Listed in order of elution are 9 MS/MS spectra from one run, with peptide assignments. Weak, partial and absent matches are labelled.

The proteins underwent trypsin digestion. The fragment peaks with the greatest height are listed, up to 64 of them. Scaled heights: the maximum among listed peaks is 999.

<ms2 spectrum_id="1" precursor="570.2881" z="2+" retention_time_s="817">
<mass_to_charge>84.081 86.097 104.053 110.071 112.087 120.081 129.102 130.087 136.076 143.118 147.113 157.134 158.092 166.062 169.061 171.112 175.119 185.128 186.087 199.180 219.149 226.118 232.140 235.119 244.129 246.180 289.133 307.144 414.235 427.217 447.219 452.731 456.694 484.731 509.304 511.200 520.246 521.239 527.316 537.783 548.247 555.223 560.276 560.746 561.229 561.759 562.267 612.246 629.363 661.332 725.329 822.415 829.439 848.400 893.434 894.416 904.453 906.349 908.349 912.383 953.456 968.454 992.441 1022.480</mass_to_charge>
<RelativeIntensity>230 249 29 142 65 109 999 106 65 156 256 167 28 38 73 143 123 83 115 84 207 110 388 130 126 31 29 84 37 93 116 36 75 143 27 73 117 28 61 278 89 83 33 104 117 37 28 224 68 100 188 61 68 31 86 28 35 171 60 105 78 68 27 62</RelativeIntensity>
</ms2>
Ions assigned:
147.11  y1 +K
307.14  y2 +C[Carbamidomethyl]
511.20  y4 +GM[Oxidation]
612.25  y5 +T
725.33  y6 +L
427.22  y7²⁺ +K
968.45  y8 +D
484.73  y8²⁺
520.25  y9²⁺ +A
171.11  b2 +VA
414.24  b4 +DK
527.32  b5 +L
129.10  y1-H2O
130.09  y1-NH3
289.13  y2-H2O
548.25  y5-CH4SO
661.33  y6-CH4SO
904.45  y8-CH4SO
452.73  y8-CH4SO²⁺
509.30  b5-H2O
143.12  a2
537.78  precursor-CH4SO²⁺
84.08  immonium K-NH3
86.10  immonium L/I
104.05  immonium M
Putative peptide: VADKLTGM[Oxidation]C[Carbamidomethyl]K as its M+1 isotope (prob. 99%)
Explained intensity: 52%

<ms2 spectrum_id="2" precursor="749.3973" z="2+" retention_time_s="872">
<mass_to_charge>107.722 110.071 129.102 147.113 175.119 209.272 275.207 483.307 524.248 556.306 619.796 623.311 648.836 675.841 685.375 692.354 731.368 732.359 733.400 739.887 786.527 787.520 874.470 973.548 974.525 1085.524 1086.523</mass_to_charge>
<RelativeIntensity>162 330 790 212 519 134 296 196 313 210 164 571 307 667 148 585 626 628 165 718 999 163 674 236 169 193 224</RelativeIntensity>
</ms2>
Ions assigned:
147.11  y1 +K
275.21  y2 +K
483.31  y4 +AH
874.47  y7 +EVY
973.55  y8 +V
648.84  y11²⁺ +GEH
692.35  y12²⁺ +S
524.25  b5
623.31  b6 +V
1085.52  b10
675.84  b12²⁺ +HK
129.10  y1-H2O
739.89  precursor-H2O²⁺
110.07  immonium H
1086.52  b10 M+1
Putative peptide: ISGEHVEVYAHKK as its M+1 isotope (prob. 99%)
Explained intensity: 61%

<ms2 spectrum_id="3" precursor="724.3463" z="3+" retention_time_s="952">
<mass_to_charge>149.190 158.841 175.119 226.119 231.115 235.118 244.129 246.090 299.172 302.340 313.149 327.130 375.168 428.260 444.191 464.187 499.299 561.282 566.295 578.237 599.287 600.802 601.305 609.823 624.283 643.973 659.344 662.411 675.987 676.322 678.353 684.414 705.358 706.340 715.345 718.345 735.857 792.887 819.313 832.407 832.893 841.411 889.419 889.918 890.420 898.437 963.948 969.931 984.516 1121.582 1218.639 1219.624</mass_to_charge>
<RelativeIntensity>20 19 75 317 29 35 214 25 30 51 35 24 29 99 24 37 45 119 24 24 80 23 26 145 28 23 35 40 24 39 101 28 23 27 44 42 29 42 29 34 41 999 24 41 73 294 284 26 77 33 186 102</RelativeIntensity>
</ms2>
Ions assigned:
175.12  y1 +R
428.26  y4 +PVG
499.30  y5 +A
684.41  y7 +GK
984.52  y11
1121.58  y12 +H
1218.64  y13 +P
609.82  y13²⁺
678.35  y14²⁺ +H
735.86  y15²⁺ +D
792.89  y16²⁺ +N
841.41  y17²⁺ +P
898.44  y18²⁺ +N
963.95  y19²⁺ +M
244.13  b3 +GSV
375.17  b4 +M
969.93  b20²⁺
601.31  y13-NH3²⁺
832.41  y17-H2O²⁺
832.89  y17-NH3²⁺
889.42  y18-H2O²⁺
889.92  y18-NH3²⁺
226.12  b3-H2O
718.35  precursor-NH3³⁺
231.12  internal VM
235.12  internal HP
246.09  internal MN
327.13  internal PND
464.19  internal PNDH
890.42  y18-NH3²⁺ M+1
Putative peptide: GSVMNPNDHPHGGGEGKAPVGR as its M+1 isotope (prob. 99%)
Explained intensity: 80%

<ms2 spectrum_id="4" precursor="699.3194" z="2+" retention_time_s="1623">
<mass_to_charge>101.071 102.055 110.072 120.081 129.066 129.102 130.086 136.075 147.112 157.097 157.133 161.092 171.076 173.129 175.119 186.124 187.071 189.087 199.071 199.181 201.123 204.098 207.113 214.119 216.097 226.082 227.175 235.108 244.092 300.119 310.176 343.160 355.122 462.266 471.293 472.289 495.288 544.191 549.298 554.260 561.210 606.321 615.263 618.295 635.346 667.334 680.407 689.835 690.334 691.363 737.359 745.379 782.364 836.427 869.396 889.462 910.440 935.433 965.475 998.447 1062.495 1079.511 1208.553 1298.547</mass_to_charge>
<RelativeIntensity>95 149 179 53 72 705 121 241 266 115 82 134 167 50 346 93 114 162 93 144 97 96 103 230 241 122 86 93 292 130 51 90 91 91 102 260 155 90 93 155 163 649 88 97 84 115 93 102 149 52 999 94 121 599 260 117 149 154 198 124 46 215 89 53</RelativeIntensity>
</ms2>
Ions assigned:
175.12  y1 +R
462.27  y4 +SSI
549.30  y5 +S
606.32  y6 +G
737.36  y7 +M
836.43  y8 +V
965.48  y9 +E
1079.51  y10 +N
1208.55  y11 +E
189.09  b2 +TS
561.21  b5 +ENE
1062.50  y10-NH3
171.08  b2-H2O
300.12  b3-H2O
544.19  b5-NH3
161.09  a2
343.16  internal NEV
102.06  immonium E
Putative peptide: TSENEVMGSSSIR as its M+1 isotope (prob. 99%)
Explained intensity: 41%

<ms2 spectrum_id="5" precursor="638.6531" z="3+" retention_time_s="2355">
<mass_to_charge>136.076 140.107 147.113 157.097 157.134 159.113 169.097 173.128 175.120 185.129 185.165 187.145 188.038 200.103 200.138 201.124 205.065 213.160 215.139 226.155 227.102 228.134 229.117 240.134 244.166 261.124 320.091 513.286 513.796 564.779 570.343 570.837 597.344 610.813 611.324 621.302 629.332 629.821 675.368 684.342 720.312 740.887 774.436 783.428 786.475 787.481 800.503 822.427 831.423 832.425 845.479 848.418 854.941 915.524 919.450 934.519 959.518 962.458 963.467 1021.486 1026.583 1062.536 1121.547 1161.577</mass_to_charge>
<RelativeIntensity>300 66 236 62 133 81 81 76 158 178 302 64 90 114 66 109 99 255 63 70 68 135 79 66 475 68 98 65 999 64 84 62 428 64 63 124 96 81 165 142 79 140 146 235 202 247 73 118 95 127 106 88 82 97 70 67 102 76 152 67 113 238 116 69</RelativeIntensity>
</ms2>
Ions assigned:
175.12  y1 +R
720.31  y6
848.42  y7 +K
919.45  y8 +A
1121.55  y10 +TT
610.81  y11²⁺ +V
684.34  y12²⁺ +F
740.89  y13²⁺ +I
854.94  y15²⁺ +DI
205.07  b2 +GM[Oxidation]
320.09  b3 +D
629.33  b6-CH4SO
Putative peptide: GM[Oxidation]DIIFVTTAKTDEEAR as its M+1 isotope (prob. 90%)
Explained intensity: 14%

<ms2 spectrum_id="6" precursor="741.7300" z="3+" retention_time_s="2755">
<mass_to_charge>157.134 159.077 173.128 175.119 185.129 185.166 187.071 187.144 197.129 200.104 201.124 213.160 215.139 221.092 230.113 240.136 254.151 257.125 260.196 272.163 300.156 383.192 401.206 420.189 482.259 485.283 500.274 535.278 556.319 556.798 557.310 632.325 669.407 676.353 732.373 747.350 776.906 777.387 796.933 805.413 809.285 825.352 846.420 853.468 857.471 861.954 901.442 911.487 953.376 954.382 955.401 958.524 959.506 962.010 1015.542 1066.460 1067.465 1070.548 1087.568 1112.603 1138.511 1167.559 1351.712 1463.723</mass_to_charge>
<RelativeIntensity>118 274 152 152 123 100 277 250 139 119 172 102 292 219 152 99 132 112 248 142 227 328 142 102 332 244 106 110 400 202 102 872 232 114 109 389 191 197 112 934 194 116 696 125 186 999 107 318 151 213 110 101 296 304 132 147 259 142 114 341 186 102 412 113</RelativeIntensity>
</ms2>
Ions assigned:
260.20  y2 +LK
187.14  y3²⁺ +I
776.91  y13²⁺
805.41  y14²⁺ +G
861.95  y15²⁺ +I
911.49  y16²⁺ +V
962.01  y17²⁺ +T
187.07  b2 +GE
300.16  b3 +I
401.21  b4 +T
500.27  b5 +V
732.37  y12-H2O²⁺
383.19  b4-H2O
482.26  b5-H2O
159.08  a2
272.16  a3
230.11  internal GAT
485.28  internal RNTI
Putative peptide: GEITVIGATTQDEYRNTILK as its M+1 isotope (prob. 90%)
Explained intensity: 38%

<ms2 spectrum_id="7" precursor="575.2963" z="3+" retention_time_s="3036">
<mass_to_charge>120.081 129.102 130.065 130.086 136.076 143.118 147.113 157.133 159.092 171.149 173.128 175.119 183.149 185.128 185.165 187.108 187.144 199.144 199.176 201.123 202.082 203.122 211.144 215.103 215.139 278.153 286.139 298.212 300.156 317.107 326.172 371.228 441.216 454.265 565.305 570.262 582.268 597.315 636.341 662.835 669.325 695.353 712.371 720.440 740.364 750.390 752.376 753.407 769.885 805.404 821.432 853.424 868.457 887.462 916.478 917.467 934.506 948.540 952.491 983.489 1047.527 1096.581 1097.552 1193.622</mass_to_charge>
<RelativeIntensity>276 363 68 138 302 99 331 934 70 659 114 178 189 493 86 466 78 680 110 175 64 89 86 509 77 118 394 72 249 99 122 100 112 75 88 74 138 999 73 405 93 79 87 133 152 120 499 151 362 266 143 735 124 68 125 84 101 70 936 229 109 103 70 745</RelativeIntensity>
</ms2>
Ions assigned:
147.11  y1 +K
278.15  y2 +M
441.22  y3 +Y
570.26  y4 +E
669.33  y5 +V
740.36  y6 +A
868.46  y7 +K
983.49  y8 +D
1096.58  y9 +I
1193.62  y10 +P
597.32  y10²⁺
662.84  y11²⁺ +M
712.37  y12²⁺ +V
769.89  y13²⁺ +D
805.40  y14²⁺ +A
185.13  b2 +LA
300.16  b3 +D
129.10  y1-H2O
130.09  y1-NH3
157.13  a2
183.15  internal PI-CO
187.11  internal DV-CO
211.14  internal PI
215.10  internal DV
286.14  internal ADV
326.17  internal PID
454.27  internal PIDK
136.08  immonium Y
Putative peptide: LADVMPIDKAVEYMK as its M+1 isotope (prob. 99%)
Explained intensity: 56%

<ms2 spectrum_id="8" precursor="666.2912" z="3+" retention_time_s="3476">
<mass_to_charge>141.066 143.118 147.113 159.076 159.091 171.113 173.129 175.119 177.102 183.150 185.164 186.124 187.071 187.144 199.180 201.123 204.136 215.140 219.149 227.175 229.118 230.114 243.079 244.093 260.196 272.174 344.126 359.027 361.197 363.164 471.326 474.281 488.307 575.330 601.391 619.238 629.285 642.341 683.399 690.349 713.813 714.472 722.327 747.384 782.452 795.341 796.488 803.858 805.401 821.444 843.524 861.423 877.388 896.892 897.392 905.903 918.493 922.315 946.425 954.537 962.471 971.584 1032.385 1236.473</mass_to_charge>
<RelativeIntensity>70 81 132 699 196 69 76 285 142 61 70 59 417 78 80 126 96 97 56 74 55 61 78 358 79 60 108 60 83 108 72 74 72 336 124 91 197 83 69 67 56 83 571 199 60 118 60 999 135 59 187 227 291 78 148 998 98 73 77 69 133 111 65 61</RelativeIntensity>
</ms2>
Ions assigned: no ion series assigned
Putative peptide: no peptide assigned

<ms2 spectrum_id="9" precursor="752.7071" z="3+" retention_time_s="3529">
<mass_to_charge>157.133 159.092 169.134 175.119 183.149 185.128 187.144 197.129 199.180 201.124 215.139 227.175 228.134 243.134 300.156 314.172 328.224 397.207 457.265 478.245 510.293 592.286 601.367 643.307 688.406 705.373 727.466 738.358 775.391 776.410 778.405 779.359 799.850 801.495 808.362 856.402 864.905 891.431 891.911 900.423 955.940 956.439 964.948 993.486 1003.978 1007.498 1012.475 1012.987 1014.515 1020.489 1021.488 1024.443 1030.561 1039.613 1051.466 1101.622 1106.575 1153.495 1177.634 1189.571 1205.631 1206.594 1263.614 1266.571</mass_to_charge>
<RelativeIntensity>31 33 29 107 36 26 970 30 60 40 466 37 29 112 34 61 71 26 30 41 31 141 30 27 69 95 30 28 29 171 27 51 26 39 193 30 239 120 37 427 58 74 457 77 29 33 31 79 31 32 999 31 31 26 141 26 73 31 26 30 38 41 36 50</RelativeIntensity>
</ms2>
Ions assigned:
175.12  y1 +R
478.25  y4 +TAM
592.29  y5 +N
705.37  y6 +I
776.41  y7 +A
891.43  y8 +D
1051.47  y9 +C[Carbamidomethyl]
1263.61  y11 +LV
808.36  y14²⁺ +NTD[Cation:Na]
864.91  y15²⁺ +L
900.42  y16²⁺ +A
964.95  y17²⁺ +E
1021.49  y18²⁺ +L
215.14  b2 +TI
328.22  b3 +L
457.27  b4 +E
993.49  b9
1106.58  b10 +L
1205.63  b11 +V
799.85  y14-NH3²⁺
856.40  y15-NH3²⁺
891.91  y16-NH3²⁺
955.94  y17-H2O²⁺
956.44  y17-NH3²⁺
1012.48  y18-H2O²⁺
197.13  b2-H2O
510.29  b5-H2O
187.14  a2
157.13  internal AL-CO
185.13  internal AL
199.18  internal IL-CO
227.18  internal IL
228.13  internal LN
243.13  internal LE
300.16  internal DAI
314.17  internal LEA
Putative peptide: TILEALNTDLVC[Carbamidomethyl]DAINTAMR plus a sodium ion in place of a proton (+21.982 Da), site not determined (prob. 90%)